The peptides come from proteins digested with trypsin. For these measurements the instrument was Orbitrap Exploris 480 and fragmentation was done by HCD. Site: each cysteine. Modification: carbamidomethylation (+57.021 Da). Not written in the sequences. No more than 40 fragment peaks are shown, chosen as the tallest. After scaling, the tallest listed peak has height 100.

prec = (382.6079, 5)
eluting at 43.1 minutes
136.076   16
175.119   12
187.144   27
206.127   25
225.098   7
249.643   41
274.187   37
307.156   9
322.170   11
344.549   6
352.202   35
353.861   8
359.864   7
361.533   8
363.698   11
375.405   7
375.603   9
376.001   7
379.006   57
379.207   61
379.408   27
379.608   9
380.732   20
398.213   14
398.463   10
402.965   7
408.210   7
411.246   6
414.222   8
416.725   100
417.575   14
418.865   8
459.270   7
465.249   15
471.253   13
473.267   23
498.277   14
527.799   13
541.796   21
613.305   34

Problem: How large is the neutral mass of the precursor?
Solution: 1908.003 Da. Working: subtract the proton mass 1.00728 from the m/z, then multiply by 5.

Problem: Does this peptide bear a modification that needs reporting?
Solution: None to report.

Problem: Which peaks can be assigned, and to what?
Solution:
ion	m/z
imm. Y	136.076
y1	175.119
y3++	206.127
internal SH	225.098
y4++	249.643
y2	274.187
y5++	307.156
y8+++	322.170
y9+++	359.864
b8+++	361.533
y6++	363.698
p-H2O^5	379.006
p-NH3^5	379.207
p-NH3^5 isotope	379.408
p-NH3^5 2nd isotope	379.608
b6-NH3++	408.210
y3	411.246
y7++	414.222
b6++	416.725
b11+++	471.253
b7++	473.267
y4	498.277
b8++	541.796
y5	613.305

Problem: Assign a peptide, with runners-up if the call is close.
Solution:
#1 YRQLRDLHTLDSHVR, probability 0.99

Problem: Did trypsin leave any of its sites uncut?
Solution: Yes, 2: after R2 and R5.